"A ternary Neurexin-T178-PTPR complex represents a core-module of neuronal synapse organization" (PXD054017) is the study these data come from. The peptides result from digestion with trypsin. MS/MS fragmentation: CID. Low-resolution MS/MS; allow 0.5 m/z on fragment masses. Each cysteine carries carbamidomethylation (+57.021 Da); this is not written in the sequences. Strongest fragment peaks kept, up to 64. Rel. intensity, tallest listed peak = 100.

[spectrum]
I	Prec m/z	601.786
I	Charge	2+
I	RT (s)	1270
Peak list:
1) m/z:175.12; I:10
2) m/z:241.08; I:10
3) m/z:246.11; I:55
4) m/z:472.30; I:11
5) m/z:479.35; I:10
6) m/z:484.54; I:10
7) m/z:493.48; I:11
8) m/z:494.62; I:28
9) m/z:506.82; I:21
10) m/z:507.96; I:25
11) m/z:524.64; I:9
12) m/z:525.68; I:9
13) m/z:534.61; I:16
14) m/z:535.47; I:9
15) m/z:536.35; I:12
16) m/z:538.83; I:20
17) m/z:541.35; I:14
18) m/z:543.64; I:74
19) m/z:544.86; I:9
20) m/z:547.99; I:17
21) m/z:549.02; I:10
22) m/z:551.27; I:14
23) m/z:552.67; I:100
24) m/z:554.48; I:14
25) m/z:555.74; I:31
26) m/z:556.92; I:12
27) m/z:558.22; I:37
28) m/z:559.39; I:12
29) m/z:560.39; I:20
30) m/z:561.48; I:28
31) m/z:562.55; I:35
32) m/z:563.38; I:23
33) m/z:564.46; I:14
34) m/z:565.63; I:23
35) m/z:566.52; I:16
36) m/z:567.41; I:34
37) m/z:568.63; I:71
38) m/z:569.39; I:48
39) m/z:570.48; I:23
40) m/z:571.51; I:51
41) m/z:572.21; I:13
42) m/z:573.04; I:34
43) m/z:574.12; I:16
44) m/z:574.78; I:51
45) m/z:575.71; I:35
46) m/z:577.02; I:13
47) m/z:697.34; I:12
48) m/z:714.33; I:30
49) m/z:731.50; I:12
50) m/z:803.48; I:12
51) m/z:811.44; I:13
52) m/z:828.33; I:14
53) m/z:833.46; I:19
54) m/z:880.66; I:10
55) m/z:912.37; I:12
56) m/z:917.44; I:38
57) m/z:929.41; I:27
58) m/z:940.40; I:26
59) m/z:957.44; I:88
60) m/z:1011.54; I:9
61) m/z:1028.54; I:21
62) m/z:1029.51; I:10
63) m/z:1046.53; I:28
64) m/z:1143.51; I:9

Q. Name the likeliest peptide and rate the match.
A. REGGWQNEAR (0.99)

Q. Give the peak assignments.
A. 175.12 (y1) | 246.11 (y2) | 479.35 (b8²⁺) | 697.34 (b6-NH3) | 714.33 (b6) | 803.48 (y6) | 811.44 (b7-NH3) | 828.33 (b7) | 917.44 (y8) | 929.41 (a8) | 940.40 (b8-NH3) | 957.44 (b8) | 1011.54 (b9-NH3) | 1028.54 (b9) | 1029.51 (b9 iso1) | 1046.53 (y9)